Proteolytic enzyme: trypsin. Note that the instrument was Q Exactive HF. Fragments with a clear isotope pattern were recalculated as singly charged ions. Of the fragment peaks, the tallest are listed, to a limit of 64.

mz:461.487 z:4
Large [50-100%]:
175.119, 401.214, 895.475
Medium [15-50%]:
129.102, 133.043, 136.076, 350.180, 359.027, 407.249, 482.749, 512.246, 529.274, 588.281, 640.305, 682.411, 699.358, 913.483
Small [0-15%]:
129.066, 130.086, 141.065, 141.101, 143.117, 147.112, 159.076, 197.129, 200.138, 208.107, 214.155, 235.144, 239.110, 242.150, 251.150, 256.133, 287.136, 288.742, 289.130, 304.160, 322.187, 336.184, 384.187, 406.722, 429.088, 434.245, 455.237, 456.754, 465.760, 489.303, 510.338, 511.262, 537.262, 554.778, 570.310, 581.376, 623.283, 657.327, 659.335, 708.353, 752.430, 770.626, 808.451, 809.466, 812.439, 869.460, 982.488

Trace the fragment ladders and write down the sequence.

Precursor m/z = 461.487, charge = 4+, neutral mass = 1841.919 Da.

y ladder, read from the C-terminal end, beginning with water plus a proton (19.018):
y1 175.119: +156.101 = R
y2 304.160: +129.041 = E
y3 401.214: +97.054 = P
y4 529.274: +128.060 = Q
y5 657.327: +128.053 = Q
Going from the last y ion to the whole peptide (MH+): 1185.60 = a gap, left open

The b-ion series, read from the N-terminus, with a start of 1.007 (one proton):
b 407.249: +406.242 = a gap, left open
b 570.310: +163.061 = Y
b 699.358: +129.048 = E
b 812.439: +113.081 = L/I
b 913.483: +101.044 = T

Across the two ladders, b 913.483 to the complement of y 657.327: 273.12 = tentatively C(+57.02) + L/I, or S + W, order unknown

That gives [gap 406.242]YELT[gap 273.12]QQPER; these steps do not settle the rest. Each L may be isoleucine.

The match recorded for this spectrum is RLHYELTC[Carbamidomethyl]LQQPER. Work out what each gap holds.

406.242 = RLH (calculated 406.244)
273.12 = C[Carbamidomethyl]L (calculated 273.115)
Total: 1841.921 Da calculated, 1841.919 Da from the precursor.

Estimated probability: 99%
What each peak is: 401.214: y(3), 895.475: b(7)-H2O, 175.119: y(1), 529.274: y(4), 699.358: b(5), 913.483: b(7), 136.076: imm Y, 133.043: imm C(cam), 512.246: y(4)-NH3, 350.180: b(5)++, 407.249: b(3), 640.305: y(5)-NH3, 657.327: y(5), 251.150: int LH, 812.439: b(6), 511.262: y(4)-H2O, 406.722: b(6)++, 384.187: y(3)-NH3, 304.160: y(2), 537.262: b(8)++, 287.136: y(2)-NH3, 214.155: int LQ-CO, 256.133: y(4)-H2O++, 242.150: int LQ, 570.310: b(4)